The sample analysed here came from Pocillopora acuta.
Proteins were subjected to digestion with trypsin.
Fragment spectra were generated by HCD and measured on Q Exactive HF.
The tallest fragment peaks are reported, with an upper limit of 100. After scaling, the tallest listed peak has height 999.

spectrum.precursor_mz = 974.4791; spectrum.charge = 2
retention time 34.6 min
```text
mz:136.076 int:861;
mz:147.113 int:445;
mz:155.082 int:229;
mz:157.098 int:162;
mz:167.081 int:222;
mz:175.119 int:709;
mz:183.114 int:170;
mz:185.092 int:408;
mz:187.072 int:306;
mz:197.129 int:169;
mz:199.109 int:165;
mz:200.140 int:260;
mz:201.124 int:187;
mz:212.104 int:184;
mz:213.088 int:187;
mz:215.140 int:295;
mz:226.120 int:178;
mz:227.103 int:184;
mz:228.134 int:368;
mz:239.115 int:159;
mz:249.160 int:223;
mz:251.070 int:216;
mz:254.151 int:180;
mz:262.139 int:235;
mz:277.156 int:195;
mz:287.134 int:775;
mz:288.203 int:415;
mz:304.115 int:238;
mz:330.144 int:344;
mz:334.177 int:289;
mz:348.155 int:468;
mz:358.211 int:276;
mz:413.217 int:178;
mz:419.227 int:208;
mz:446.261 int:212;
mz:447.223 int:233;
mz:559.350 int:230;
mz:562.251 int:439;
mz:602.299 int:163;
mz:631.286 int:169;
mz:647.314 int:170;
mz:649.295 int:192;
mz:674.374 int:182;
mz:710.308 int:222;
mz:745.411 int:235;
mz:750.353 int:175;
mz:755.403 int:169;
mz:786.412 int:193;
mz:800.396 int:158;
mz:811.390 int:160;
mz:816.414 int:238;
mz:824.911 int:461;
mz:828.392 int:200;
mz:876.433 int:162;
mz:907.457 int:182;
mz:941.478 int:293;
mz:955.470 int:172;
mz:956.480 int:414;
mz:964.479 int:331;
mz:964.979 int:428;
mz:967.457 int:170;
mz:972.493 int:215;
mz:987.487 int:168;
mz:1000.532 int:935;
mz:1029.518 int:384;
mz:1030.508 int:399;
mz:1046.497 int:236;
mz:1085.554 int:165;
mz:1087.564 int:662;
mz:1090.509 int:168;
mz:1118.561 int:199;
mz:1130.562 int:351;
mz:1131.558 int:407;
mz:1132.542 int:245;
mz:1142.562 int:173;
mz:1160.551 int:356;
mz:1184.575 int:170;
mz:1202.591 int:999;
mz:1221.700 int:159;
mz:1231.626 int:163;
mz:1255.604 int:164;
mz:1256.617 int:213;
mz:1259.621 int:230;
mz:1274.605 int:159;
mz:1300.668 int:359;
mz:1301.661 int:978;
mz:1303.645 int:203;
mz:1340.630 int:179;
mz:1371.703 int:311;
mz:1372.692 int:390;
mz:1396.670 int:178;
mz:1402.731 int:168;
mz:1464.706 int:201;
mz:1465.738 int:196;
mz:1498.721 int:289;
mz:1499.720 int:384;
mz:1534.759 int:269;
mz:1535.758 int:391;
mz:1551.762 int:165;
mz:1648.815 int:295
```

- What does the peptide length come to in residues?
  19 amino acid residues.

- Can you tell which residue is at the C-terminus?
  Lysine, symbol K.

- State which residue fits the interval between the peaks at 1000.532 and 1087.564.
  Delta = 87.032; match: serine (S) (residue mass 87.032).

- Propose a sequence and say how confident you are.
  EGIPSYVDSPSAADLAIDK (prob. 0.99)

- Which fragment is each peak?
  147.113,y1
262.139,y2
446.261,y4
559.350,y5
674.374,y6
745.411,y7
1000.532,y10
1087.564,y11
1202.591,y12
1301.661,y13
1464.706,y14
1551.762,y15
1648.815,y16
824.911,y16(2+)
187.072,b2
647.314,b6
1274.605,b13
1184.575,y12-H2O
330.144,internal-PSY-H2O
348.155,internal-PSY
447.223,internal-PSYV
562.251,internal-PSYVD
136.076,imm. Y

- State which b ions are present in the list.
  b2, b6 and b13.

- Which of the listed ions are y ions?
  y1, y2, y4, y5, y6, y7, y10, y11, y12, y13, y14, y15 and y16.

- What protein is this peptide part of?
  LamG-like jellyroll fold domain-containing protein (pdam_00006420, A0A3M6UY06, Pocillopora damicornis), residues 36 to 54; number of other genes with the same peptide: 1.